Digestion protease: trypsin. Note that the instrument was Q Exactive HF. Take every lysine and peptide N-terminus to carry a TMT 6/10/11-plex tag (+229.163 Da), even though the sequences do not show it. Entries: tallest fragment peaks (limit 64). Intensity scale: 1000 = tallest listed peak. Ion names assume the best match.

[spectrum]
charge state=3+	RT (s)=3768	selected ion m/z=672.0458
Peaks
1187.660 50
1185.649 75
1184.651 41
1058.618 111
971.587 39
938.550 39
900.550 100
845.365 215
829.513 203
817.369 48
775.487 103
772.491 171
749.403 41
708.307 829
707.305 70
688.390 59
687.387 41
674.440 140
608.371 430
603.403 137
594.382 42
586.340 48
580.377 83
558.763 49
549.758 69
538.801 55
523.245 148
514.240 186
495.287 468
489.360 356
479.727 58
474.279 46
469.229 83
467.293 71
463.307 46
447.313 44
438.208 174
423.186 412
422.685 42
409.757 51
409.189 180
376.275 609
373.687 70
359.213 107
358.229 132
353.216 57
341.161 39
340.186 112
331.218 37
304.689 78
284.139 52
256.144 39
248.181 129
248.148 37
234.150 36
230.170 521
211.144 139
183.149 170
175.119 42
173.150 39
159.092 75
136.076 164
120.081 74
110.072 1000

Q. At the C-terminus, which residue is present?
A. K (lysine).

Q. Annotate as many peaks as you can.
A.
y_1+ +K	376.275
y_2+ +L	489.360
y_3+ +N	603.403
y_4+ +A	674.440
y_5+ +T	775.487
y_6+ +Y	938.550
b_1+ +Q	358.229
b_2+ +H	495.287
b_2++	248.148
b_3+ +I	608.371
b_3++	304.689
b_4++ +P	353.216
b_5++ +L	409.757
b_6++ +E	474.279
b_7++ +E	538.801
a_2+	467.293
a_3+	580.377
internal IP-CO	183.149
internal IP	211.144
internal PLE	340.186
internal PLEE	469.229
imm(H)	110.072
imm(Y)	136.076
tag ion	230.170

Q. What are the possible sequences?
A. QHIPLEEYTANLK (confidence 99%)

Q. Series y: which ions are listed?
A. y1, y2, y3, y4, y5 and y6.

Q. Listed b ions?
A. b1, b2, b3, b4, b5, b6 and b7.

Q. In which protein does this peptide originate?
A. Isoamyl acetate-hydrolyzing esterase 1 homolog (IAH1, A0A9L0SME8), residues 101 to 113.

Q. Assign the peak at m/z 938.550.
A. Identity of m/z 938.550: y_6+ - the last 6 residues (YTANLK), charge 1+.